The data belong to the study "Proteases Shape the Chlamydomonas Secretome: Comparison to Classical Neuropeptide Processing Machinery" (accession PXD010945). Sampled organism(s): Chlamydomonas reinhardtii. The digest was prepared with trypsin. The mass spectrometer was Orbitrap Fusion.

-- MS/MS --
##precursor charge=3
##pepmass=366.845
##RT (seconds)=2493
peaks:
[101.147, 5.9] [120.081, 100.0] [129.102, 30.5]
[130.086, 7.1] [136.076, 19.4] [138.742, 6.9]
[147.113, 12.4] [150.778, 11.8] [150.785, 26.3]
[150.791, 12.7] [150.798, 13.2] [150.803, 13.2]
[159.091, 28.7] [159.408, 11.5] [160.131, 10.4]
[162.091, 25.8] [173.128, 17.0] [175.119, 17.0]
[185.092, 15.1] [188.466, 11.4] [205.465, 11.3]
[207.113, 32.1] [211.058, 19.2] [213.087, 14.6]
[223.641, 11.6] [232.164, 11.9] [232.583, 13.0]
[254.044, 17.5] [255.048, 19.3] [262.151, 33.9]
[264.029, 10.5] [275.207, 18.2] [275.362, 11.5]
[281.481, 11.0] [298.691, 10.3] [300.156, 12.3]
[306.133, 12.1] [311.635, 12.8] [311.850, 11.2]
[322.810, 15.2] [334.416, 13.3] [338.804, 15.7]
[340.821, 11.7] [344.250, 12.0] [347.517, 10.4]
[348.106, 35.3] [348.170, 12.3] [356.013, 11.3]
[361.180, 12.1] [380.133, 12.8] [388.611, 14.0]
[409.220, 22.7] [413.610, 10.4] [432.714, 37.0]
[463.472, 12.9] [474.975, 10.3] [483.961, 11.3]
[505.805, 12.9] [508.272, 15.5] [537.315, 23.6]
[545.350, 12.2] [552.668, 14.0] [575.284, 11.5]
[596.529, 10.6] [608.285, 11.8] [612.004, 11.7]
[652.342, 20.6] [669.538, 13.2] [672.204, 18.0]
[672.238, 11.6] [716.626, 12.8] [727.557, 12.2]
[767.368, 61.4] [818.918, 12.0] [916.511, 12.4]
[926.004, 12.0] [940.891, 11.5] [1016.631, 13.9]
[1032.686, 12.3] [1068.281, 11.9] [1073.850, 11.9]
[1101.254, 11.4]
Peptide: FSPDDKFSR
Confidence: near certain, 99%
Molecular formula: C49H71N13O16 | Share of listed intensity explained: 26% | Backbone bonds with an ion: 7 of 8 | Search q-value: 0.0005 | Organism: Chlamydomonas reinhardtii | Precursor neutral mass: 1097.513 Da | Order not shown by the fragments: F1-S2
Assigned peaks: imm F (120.081), y1+ (175.119), a2+ (207.113), y2+ (262.151), y3+ (409.220), y7++ (432.714), y4+ (537.315), y5+ (652.342), y6+ (767.368)